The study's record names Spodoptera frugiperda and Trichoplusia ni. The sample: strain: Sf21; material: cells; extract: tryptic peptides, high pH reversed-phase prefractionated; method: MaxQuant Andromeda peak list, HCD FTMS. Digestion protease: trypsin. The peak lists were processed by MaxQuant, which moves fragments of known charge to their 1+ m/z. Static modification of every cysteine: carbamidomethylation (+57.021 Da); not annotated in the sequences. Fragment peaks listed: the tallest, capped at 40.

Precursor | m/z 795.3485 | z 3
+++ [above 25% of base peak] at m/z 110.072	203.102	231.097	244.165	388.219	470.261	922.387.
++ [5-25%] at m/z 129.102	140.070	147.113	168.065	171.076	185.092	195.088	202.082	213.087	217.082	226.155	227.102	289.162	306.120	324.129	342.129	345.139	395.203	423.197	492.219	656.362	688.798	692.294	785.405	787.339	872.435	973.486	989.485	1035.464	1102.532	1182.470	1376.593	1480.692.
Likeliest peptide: TENSETDKM(+15.99)ETETSESVPEPK
Confidence in the match: 99%
PTMs: oxidation on M9
Molecular formula: C95H154N24O45S
Mass error: +0.7 ppm
Explained intensity: 56%
Bond coverage: 10 of 20
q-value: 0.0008
Precursor neutral mass: 2383.024 Da
Order not fixed by the main ion series: T1-E2, S4-T11, S16-V17, P18-E19
Peak annotations: 129.102 y1-H2O | 147.113 y1 | 202.082 internal-NS | 203.102 a2 | 213.087 b2-H2O | 217.082 internal-SE | 226.155 y2-H2O | 227.102 internal-PE | 231.097 b2 | 244.165 y2 | 345.139 b3 | 470.261 y4 | 656.362 y6 | 785.405 y7 | 872.435 y8 | 973.486 y9 | 1102.532 y10